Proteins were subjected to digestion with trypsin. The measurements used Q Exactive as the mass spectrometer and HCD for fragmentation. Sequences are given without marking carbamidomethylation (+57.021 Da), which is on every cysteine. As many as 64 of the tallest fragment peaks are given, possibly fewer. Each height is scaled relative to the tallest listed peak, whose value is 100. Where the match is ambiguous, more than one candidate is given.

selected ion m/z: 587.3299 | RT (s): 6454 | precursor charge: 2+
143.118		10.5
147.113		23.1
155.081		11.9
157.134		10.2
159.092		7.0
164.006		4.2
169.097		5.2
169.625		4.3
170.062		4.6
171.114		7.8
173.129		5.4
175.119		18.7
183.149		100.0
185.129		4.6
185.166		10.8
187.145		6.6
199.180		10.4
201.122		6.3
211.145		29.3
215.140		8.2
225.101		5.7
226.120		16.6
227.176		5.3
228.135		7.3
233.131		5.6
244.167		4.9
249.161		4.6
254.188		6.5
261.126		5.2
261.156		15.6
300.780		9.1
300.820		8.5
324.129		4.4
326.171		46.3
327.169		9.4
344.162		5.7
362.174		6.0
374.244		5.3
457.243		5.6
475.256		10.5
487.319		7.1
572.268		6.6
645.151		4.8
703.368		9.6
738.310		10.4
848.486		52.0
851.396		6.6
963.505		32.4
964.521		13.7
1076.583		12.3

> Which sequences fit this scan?
1. PLDPYTLLNK: 99%

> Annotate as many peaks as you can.
147.113 y1+ | 261.156 y2+ | 374.244 y3+ | 487.319 y4+ | 848.486 y7+ | 963.505 y8+ | 1076.583 y9+ | 211.145 b2+ | 326.171 b3+ | 183.149 a2+ | 187.145 int. TL-CO | 199.180 int. LL-CO | 215.140 int. TL | 227.176 int. LL | 228.135 int. LN | 475.256 int. PYTL

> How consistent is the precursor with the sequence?
m/z calculated: 587.3293. Resulting error: +1.0 ppm.